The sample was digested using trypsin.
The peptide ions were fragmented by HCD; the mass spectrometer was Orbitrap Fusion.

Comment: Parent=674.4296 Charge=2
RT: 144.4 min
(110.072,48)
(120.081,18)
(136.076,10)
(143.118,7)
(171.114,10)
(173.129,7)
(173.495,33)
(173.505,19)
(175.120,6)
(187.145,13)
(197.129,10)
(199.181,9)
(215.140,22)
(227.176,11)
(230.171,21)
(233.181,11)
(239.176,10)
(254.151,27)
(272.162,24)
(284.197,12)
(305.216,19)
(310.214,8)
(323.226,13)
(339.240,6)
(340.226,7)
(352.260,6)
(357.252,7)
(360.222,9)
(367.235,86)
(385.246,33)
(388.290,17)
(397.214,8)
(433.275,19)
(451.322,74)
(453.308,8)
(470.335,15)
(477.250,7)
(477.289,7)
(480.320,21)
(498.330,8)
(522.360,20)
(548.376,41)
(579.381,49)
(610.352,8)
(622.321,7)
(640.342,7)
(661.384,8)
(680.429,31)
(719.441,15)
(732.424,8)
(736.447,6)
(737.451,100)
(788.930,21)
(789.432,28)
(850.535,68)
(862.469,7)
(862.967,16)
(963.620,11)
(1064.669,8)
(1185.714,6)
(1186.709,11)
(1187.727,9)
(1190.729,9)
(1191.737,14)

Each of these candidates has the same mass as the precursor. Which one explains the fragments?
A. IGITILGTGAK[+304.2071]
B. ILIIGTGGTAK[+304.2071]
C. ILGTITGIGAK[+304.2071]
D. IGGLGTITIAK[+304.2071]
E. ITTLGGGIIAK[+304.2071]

Select A (IGITILGTGAK[+304.2071]).

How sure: 99%
Matched peaks: 451.322 = y1 +K[+304.2071], 522.360 = y2 +A, 579.381 = y3 +G, 680.429 = y4 +T, 737.451 = y5 +G, 850.535 = y6 +L, 963.620 = y7 +I, 1064.669 = y8 +T, 171.114 = b2 +IG, 284.197 = b3 +I, 385.246 = b4 +T, 498.330 = b5 +I, 719.441 = y5-H2O, 360.222 = y5-H2O^2, 367.235 = b4-H2O, 480.320 = b5-H2O, 143.118 = a2, 357.252 = a4, 470.335 = a5, 187.145 = IT-CO internal, 197.129 = IT-H2O internal, 199.181 = IL-CO internal, 215.140 = IT internal, 227.176 = IL internal, 254.151 = GIT-H2O internal, 272.162 = GIT internal, 305.216 = whole tag